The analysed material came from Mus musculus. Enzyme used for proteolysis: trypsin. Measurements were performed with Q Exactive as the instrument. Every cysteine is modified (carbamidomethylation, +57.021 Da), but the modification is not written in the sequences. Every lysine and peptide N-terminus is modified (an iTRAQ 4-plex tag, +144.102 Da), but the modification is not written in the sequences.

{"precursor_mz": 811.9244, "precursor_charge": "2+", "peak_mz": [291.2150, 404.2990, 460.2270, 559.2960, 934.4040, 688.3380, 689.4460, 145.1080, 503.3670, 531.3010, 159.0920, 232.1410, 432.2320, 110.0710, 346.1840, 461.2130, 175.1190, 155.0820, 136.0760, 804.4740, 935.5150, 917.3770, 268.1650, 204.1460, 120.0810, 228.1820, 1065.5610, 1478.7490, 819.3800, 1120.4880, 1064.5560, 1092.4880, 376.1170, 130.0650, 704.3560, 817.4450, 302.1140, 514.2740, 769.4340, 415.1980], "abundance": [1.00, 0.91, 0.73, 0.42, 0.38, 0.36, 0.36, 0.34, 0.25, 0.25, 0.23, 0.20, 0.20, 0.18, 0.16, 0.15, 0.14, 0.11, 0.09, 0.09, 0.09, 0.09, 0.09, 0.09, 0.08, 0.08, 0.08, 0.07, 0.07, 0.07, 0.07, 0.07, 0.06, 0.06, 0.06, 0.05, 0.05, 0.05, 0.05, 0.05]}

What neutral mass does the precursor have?
Take the m/z, subtract 1.00728, multiply what remains by 2, and you get 1621.834 Da.

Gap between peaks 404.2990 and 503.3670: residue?
The spacing comes out at 99.0680. That corresponds to valine (V), residue mass 99.0684.

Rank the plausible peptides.
SNNVEMDWVLK
Confidence: 99%

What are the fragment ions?
  291.2150 y1
  404.2990 y2
  503.3670 y3
  689.4460 y4
  804.4740 y5
  935.5150 y6
  1064.5560 y7
  232.1410 b1
  346.1840 b2
  460.2270 b3
  559.2960 b4
  688.3380 b5
  819.3800 b6
  934.4040 b7
  1120.4880 b8
  917.3770 b7-NH3
  204.1460 a1
  432.2320 a3
  531.3010 a4
  1092.4880 a8
  302.1140 internal DW
  376.1170 internal EMD
  159.0920 immonium W
  145.1080 intact tag
  1065.5610 y7 13C

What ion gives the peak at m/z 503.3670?
m/z 503.3670: y3, the last 3 residues (VLK), charge 1+.